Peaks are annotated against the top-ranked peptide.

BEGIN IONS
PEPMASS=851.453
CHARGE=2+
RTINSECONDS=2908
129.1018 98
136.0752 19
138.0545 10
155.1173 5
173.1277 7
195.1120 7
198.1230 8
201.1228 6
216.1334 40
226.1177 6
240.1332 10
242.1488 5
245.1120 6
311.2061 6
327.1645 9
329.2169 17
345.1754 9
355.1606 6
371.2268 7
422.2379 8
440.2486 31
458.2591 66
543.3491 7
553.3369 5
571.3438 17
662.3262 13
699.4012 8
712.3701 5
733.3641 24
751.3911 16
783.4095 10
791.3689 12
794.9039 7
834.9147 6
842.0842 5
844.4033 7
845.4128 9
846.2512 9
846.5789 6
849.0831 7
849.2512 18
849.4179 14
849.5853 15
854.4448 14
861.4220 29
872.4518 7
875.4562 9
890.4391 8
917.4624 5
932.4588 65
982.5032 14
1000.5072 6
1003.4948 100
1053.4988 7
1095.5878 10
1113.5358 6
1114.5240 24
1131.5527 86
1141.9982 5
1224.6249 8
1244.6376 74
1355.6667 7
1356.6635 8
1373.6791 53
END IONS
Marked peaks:
  662.3262 y6
  733.3641 y7 +A
  861.4220 y8 +Q
  932.4588 y9 +A
  1003.4948 y10 +A
  1131.5527 y11 +Q
  1244.6376 y12 +L
  1373.6791 y13 +E
  751.3911 y14(2+) +K
  794.9039 y15(2+) +S
  201.1228 b2 +LS
  329.2169 b3 +K
  458.2591 b4 +E
  571.3438 b5 +L
  699.4012 b6 +Q
  844.4033 y8-NH3
  1113.5358 y11-H2O
  1114.5240 y11-NH3
  1355.6667 y13-H2O
  1356.6635 y13-NH3
  311.2061 b3-H2O
  440.2486 b4-H2O
  553.3369 b5-H2O
  173.1277 a2
  543.3491 a5
  198.1230 int(SK-H2O)
  216.1334 int(SK)
  242.1488 int(LQ)
  327.1645 int(SKE-H2O)
  345.1754 int(SKE)
  371.2268 int(KEL)
Peptide: LSKELQAAQARLGADM
Reliability: 0.99
Runners-up: nothing close
PTMs: none | Molecular formula: C71H124N22O24S | Intensity explained: 67% | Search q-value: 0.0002 | Protein match: Apolipoprotein E (APOE, P02649) | Residues: 111-126 | Precursor neutral mass: 1700.891 Da

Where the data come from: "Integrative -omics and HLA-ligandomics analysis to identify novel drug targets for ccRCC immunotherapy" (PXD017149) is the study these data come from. Taxonomy: Homo sapiens. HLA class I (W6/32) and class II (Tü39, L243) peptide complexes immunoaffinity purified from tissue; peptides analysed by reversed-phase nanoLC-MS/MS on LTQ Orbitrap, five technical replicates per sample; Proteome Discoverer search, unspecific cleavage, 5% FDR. Sample conditions: material: tumor tissue; clinical group: clear cell renal cell carcinoma; extract: HLA class II peptides (Tü39 and L243 immunoprecipitation). Proteolytic digestion was not part of the sample preparation. Recorded with HCD fragmentation (instrument: LTQ Orbitrap).